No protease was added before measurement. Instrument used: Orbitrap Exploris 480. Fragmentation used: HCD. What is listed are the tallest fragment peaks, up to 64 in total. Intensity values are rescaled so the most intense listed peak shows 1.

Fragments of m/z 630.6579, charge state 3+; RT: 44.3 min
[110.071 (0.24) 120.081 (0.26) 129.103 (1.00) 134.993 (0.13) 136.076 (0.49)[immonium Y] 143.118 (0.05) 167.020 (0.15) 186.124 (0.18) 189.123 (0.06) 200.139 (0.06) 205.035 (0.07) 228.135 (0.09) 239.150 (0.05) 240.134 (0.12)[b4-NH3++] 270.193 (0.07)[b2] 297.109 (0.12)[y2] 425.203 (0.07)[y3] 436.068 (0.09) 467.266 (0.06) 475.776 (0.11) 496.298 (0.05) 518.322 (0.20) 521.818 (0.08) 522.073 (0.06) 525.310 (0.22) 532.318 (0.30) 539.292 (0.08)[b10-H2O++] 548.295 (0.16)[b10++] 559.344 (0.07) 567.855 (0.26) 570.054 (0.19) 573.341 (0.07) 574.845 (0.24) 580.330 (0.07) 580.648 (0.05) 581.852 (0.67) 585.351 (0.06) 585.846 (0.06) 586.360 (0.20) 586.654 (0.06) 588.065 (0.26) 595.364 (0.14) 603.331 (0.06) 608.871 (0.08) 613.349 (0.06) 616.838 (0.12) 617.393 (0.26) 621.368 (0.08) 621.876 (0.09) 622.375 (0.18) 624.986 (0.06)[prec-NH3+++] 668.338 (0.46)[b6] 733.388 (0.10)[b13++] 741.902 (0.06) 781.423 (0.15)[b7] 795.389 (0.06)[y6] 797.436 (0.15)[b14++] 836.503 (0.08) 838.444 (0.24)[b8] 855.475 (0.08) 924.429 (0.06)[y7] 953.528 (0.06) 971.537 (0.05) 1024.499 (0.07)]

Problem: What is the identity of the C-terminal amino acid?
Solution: Aspartate (D).

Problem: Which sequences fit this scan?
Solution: RLPEGDLGKEIEQKYD
Estimated confidence: 0.99

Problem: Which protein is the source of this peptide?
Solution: Eukaryotic translation initiation factor 5A-1 (EIF5A, P63241, Homo sapiens), residues 113 to 128; it is shared, with other genes numbering 1.

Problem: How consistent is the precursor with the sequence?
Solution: From the calculated m/z, 630.6583, an error of -0.6 ppm follows.